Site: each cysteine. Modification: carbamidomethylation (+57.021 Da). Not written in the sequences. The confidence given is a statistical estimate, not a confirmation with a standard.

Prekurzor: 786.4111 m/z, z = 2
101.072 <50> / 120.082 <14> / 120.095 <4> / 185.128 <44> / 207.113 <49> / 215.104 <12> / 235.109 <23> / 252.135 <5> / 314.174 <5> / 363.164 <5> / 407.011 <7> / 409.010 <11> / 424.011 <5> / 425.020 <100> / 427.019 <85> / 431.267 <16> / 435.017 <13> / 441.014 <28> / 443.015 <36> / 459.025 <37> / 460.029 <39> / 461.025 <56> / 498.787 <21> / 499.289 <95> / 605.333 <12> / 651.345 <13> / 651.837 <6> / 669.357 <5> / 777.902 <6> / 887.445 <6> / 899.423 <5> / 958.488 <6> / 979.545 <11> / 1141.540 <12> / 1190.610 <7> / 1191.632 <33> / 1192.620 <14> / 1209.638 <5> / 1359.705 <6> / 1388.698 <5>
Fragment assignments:
185.128,y1 +R(+10)
431.267,y3 +VF
499.289,y8²⁺
1209.638,y10 +PD
605.333,y10²⁺
669.357,y11²⁺ +Q
235.109,b2 +SF
363.164,b3 +Q
899.423,b8
1141.540,b10 +IE
979.545,y8-H2O
1191.632,y10-H2O
1192.620,y10-NH3
207.113,a2
777.902,parent-NH3²⁺
101.072,immonium Q
120.082,immonium F
Best candidate: SFQPDTGR(+10)IEVFR(+10)
Confidence: confident
Competing matches: -
Modifications: a heavy SILAC label on R8 and a heavy SILAC label on R13
Matched intensity: 44%
Protein: Pyruvate carboxylase, mitochondrial (PC, P11498)
Protein positions: 386-398
Measured neutral mass: 1570.808 Da
Order not shown by the fragments: S1-F2, P4-D5, T6-R8, I9-E10, V11-F12

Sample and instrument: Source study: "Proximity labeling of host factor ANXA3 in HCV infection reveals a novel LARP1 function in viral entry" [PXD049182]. The proteins had been digested by trypsin. These are HCD spectra acquired on Q Exactive.